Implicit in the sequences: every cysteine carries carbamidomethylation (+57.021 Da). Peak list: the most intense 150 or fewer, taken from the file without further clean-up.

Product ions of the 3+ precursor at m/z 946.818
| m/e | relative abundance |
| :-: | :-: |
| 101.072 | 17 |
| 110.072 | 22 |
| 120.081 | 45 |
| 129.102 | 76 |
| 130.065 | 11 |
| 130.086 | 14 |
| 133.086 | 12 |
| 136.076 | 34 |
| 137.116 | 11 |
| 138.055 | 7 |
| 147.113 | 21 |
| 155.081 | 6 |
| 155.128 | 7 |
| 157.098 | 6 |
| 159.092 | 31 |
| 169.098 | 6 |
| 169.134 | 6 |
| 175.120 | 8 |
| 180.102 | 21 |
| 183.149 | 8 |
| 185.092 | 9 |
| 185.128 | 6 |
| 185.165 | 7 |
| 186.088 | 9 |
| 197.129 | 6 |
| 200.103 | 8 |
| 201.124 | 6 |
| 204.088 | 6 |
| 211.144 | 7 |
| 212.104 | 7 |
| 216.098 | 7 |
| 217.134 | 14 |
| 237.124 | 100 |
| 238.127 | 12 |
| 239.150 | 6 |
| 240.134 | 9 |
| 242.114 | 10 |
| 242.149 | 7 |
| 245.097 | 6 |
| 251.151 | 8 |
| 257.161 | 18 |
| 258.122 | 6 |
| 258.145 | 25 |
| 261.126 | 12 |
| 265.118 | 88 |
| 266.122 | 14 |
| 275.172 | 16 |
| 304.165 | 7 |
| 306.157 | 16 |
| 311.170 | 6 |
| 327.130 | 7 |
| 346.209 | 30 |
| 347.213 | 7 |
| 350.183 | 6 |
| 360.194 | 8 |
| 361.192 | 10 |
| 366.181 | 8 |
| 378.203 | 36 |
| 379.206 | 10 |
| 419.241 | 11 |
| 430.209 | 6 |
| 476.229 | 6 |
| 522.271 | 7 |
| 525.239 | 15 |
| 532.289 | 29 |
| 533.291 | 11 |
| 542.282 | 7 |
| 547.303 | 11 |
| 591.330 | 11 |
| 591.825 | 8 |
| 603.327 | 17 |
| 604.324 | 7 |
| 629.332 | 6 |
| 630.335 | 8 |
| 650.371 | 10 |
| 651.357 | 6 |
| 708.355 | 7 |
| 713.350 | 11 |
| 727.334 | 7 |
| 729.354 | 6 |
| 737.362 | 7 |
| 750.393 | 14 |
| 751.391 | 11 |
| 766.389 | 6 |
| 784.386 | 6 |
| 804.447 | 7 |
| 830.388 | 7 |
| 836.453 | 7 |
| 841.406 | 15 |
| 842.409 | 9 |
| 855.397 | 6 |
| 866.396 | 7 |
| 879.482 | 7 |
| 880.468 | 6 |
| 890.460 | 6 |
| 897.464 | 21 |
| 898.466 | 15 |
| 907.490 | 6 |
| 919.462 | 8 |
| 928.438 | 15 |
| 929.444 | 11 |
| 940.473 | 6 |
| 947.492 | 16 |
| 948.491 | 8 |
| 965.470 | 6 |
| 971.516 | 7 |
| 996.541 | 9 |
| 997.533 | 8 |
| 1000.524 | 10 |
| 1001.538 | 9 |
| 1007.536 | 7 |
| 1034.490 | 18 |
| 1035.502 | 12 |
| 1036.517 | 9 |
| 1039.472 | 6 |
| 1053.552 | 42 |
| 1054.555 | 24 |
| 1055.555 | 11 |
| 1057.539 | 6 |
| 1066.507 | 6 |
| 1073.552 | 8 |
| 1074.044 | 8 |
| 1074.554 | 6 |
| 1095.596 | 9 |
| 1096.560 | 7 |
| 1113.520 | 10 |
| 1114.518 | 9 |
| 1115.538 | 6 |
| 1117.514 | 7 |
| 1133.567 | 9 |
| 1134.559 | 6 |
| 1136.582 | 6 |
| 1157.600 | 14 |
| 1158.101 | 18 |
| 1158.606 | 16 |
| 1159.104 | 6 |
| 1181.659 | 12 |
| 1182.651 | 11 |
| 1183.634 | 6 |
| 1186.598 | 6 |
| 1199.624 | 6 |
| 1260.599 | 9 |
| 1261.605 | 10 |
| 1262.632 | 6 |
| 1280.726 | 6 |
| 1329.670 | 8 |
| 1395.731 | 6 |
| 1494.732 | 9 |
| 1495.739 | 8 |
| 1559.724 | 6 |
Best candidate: TYIM(ox)PAHLQTGVDDVKGVFFAWAQK
Assignment confidence: firm
Mods: oxidation on M4 | Monoisotopic mass: 2837.4211 Da | Intensity explained: 61% | Bond coverage: 17 of 24 | Protein: Phenylethanolamine N-methyltransferase (PNMT, P11086) | Species: Homo sapiens | Observed mass: 2837.432 Da | Order not fixed by the main ion series: T1-Y2, P5-A6, L8-D13
Peak annotations:
147.11 y1
275.17 y2
346.21 y3
532.29 y4
603.33 y5
750.39 y6
897.46 y7
996.54 y8
1053.55 y9
1181.66 y10
591.33 y10(2+)
1280.73 y11
1395.73 y12
1073.55 y19(2+)
1157.60 y21(2+)
265.12 b2
378.20 b3
525.24 b4
830.39 b7
129.10 y1-18
130.09 y1-17
257.16 y2-18
258.15 y2-17
360.19 b3-18
629.33 b6-64
766.39 b7-64
1007.54 b9-64
713.35 b13-18(2+)
1494.73 b14-64
237.12 a2
157.10 GV internal
169.10 PA internal
200.10 AQ internal
242.15 LQ internal
245.10 M(ox)P internal
251.15 HL internal
258.12 AW internal
261.13 IM(ox) internal
304.17 GVF internal
306.16 PAH internal
366.18 FFA internal
419.24 PAHL internal
476.23 FAWA internal
547.30 PAHLQ internal
101.07 imm. Q
110.07 imm. H
120.08 imm. F
136.08 imm. Y
159.09 imm. W
238.13 a2 M+1
266.12 b2 M+1
347.21 y3 M+1
379.21 b3 M+1
533.29 y4 M+1
751.39 y6 M+1
898.47 y7 M+1
1054.56 y9 M+1
1055.56 y9 M+2
1158.10 y21(2+) M+1
1158.61 y21(2+) M+2
1159.10 y21(2+) M+3
1495.74 b14-64 M+1

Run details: The biological material was derived from Homo sapiens. Sample details: material: breast tumour tissue (FFPE) spiked with super-SILAC mix. The enzyme used for digestion was trypsin. The spectra were recorded with HCD fragmentation.